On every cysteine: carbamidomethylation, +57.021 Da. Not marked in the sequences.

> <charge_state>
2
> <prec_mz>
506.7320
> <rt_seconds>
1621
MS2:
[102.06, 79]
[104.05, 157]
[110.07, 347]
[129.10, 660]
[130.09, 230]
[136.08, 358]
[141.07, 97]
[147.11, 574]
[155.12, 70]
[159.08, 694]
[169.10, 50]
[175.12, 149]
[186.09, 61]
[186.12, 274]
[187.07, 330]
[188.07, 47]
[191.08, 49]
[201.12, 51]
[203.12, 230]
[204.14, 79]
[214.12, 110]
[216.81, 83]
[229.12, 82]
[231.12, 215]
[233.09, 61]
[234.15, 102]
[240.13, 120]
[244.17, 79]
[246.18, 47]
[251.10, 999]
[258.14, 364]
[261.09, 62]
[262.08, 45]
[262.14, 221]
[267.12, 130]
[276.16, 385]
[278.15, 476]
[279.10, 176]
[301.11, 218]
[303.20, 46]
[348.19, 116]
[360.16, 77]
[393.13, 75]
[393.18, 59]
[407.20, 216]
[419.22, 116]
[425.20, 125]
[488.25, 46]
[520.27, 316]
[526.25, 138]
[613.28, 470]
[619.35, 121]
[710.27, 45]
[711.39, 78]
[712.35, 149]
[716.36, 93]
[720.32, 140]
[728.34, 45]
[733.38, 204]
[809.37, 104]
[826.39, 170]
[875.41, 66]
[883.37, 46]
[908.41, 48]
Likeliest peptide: DANVSTYDK - 99%
Mods: none
Elemental formula: C42H65N11O18
Theoretical neutral mass: 1011.4509 Da
Error: -1.4 ppm
Bond coverage: 7 of 8
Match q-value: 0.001
Source protein: Syntaxin-binding protein 1 (STXBP1, P61764)
Organism: Homo sapiens
Measured neutral mass: 1011.449 Da
Assignments:
159.08  a2
129.10  y1-H2O
147.11  y1
613.28  y5
136.08  Imm-Y
187.07  b2
130.09  y1-NH3
262.14  y2
301.11  b3
407.20  y3-H2O
826.39  y7
712.35  y6
526.25  y4
425.20  y3
809.37  y7-NH3

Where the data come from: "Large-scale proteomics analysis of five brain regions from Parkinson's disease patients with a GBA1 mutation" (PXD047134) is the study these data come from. Source organism: Homo sapiens. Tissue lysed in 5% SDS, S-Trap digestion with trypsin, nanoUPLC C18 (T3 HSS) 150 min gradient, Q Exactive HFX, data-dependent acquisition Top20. Recorded for this sample: material: brain tissue; clinical group: idiopathic Parkinson's disease. Digestion enzyme: trypsin. Fragment ions were generated by HCD.